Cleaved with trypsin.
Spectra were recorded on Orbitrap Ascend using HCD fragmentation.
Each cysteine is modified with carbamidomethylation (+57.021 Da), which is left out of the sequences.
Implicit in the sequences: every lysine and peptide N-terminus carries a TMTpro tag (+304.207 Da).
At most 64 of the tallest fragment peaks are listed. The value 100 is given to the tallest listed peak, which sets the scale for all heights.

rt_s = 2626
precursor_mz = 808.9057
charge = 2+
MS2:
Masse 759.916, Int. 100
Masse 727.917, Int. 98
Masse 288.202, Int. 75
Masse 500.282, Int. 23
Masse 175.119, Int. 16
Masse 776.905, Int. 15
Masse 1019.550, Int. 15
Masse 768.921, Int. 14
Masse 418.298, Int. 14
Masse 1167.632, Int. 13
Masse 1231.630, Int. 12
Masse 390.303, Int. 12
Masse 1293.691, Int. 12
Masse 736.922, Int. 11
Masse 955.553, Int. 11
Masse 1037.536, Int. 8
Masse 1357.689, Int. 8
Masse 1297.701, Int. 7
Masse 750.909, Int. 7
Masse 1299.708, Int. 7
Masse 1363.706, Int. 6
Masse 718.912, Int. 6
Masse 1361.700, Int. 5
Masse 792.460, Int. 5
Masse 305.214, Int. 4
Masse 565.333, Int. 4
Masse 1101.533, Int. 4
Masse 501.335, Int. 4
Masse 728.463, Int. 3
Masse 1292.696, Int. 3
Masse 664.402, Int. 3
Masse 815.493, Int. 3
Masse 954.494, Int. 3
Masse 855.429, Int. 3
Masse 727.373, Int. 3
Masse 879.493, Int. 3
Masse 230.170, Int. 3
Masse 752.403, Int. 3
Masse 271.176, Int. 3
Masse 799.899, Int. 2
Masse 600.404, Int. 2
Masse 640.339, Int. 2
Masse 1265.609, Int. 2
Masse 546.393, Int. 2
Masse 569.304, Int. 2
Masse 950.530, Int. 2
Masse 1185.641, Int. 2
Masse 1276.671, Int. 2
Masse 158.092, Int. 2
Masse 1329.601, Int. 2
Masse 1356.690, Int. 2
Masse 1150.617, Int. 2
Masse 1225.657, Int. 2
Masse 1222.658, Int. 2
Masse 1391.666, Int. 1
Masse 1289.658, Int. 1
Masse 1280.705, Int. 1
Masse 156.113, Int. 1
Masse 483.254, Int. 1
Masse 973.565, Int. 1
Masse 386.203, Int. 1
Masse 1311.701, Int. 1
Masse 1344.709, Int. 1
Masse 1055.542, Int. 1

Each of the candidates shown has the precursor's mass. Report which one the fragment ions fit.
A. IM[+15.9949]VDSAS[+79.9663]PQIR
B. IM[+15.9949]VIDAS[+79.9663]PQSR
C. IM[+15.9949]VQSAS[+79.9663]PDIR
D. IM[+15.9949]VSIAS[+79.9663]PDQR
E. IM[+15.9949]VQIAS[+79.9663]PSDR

Choice C, IM[+15.9949]VQSAS[+79.9663]PDIR.

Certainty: firm, 99%
Peak assignments:
ion	m/z
y1-NH3	158.092
y1	175.119
y2-NH3	271.176
y2	288.202
whole tag	305.214
y3-NH3	386.203
a1	390.303
b1	418.298
y4-NH3	483.254
y4	500.282
b2-CH4SO	501.335
b2	565.333
y5-H3PO4	569.304
b3-CH4SO	600.404
y6-H3PO4	640.339
b3	664.402
y7-H3PO4	727.373
b4-CH4SO	728.463
precursor-H3PO4 2+	759.916
precursor-CH4SO 2+	776.905
b4	792.460
precursor-H2O 2+	799.899
b5-CH4SO	815.493
y8-H3PO4	855.429
b5	879.493
b6	950.530
y9-H3PO4	954.494
b7-H3PO4	1019.550
y10-H3PO4	1101.533
b9-H3PO4	1231.630
b9-CH4SO	1265.609
b9	1329.601
b10-H3PO4	1344.709